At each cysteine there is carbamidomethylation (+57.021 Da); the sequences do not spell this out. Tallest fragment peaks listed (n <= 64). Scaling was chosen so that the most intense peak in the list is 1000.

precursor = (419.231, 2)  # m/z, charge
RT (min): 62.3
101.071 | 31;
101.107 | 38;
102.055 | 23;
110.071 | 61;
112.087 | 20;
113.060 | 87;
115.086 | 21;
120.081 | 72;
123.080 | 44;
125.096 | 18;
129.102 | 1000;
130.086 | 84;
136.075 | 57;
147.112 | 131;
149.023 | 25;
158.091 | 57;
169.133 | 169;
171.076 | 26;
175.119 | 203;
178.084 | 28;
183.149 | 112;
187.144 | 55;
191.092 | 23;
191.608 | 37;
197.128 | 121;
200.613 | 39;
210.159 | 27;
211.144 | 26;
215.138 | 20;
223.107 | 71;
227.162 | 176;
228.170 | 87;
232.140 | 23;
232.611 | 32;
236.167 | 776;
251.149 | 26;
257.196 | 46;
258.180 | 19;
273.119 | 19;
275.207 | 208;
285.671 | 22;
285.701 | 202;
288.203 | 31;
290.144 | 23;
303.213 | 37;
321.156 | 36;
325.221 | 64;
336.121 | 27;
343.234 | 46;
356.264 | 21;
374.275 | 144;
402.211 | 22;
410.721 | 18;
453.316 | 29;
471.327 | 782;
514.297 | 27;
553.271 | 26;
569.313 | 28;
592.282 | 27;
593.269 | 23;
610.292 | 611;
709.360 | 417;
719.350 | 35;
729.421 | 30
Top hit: KVGSQYR
Probability correct: 0.99
Chemical formula: C36H60N12O11; Calculated mass: 836.4505 Da; Explained intensity: 26%; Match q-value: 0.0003; From protein: Complement factor B (CFB, P00751); Residues: 176-182; Species: Homo sapiens; Stretches of unproven order: S4-Y6
Interpreted peaks: imm(Q) (101.071), a1 (101.107), imm(R-NH3) (112.087), imm(Y) (136.075), y1-NH3 (158.091), y1 (175.119), b2-H2O (210.159), b2-NH3 (211.144), b2 (228.170), a3 (257.196), internal GSQ (273.119), y2-NH3 (321.156), p-NH3(2+) (410.721), y4 (553.271), y5-H2O (592.282), y5-NH3 (593.269), y5 (610.292), y6 (709.360)

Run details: The study's record names Mycobacterium tuberculosis and Homo sapiens. Proteomic survey of sputum and blood plasma from people with active tuberculosis, latent tuberculosis and healthy individuals, aiming to find biomarkers that distinguish infection outcomes. Sample conditions: material: blood plasma; extract: FASP tryptic digest. The protease here was trypsin. For these measurements the instrument was Q Exactive and fragmentation was done by HCD.